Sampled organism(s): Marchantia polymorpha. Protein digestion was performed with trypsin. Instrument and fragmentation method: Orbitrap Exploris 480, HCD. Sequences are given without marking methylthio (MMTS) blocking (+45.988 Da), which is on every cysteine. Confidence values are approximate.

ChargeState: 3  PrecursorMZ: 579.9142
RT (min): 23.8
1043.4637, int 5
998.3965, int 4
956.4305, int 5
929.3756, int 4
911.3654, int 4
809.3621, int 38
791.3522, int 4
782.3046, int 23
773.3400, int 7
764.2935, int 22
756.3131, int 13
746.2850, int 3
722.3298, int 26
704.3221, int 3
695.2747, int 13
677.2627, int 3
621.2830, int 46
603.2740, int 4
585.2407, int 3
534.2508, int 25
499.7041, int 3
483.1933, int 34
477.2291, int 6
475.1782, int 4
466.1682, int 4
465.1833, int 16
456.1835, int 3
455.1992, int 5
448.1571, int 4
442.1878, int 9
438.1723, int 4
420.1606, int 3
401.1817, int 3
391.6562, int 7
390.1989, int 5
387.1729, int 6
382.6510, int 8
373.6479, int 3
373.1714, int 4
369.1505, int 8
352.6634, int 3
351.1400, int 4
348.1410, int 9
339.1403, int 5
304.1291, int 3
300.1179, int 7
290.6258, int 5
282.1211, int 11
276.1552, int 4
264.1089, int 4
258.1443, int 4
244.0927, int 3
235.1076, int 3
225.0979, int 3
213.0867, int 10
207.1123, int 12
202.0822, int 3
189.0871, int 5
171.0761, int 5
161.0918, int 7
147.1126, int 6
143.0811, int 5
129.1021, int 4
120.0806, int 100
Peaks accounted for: 147.11 is y1+ | 276.16 is y2+ | 390.20 is y3+ | 477.23 is y4+ | 534.25 is y5+ | 621.28 is y6+ | 722.33 is y7+ | 809.36 is y8+ | 956.43 is y9+ | 1043.46 is y10+ | 282.12 is b3+ | 369.15 is b4+ | 483.19 is b5+ | 290.63 is b6++ | 695.27 is b7+ | 348.14 is b7++ | 782.30 is b8+ | 391.66 is b8++ | 929.38 is b9+ | 129.10 is y1-H2O+ | 258.14 is y2-H2O+ | 373.17 is y3-NH3+ | 603.27 is y6-H2O+ | 704.32 is y7-H2O+ | 352.66 is y7-H2O++ | 791.35 is y8-H2O+ | 264.11 is b3-H2O+ | 351.14 is b4-H2O+ | 466.17 is b5-NH3+ | 677.26 is b7-H2O+ | 764.29 is b8-H2O+ | 382.65 is b8-H2O++ | 911.37 is b9-H2O+ | 456.18 is b9-H2O++ | 998.40 is b10-H2O+ | 499.70 is b10-H2O++ | 455.20 is a5+ | 161.09 is int ST-CO | 171.08 is int ST-H2O | 189.09 is int ST | 202.08 is int SN | 207.11 is int SF-CO | 213.09 is int PD | 225.10 is int HS | 235.11 is int SF | 244.09 is int NE | 300.12 is int PDS | 339.14 is int HSN | 120.08 is imm F
Putative peptide: SGHSNPDSFSTSGSNEK (99%)
PTMs: none | Mass error: -1.7 ppm | Bonds covered: 14 of 16 | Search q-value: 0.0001 | From protein: CG-1 domain-containing protein (AXG93_3016s1380, A0A176WCI9) | Position in protein: 522-538 | Protein's organism: Marchantia polymorpha | Observed mass: 1736.721 Da | Order not shown by the fragments: S1-H3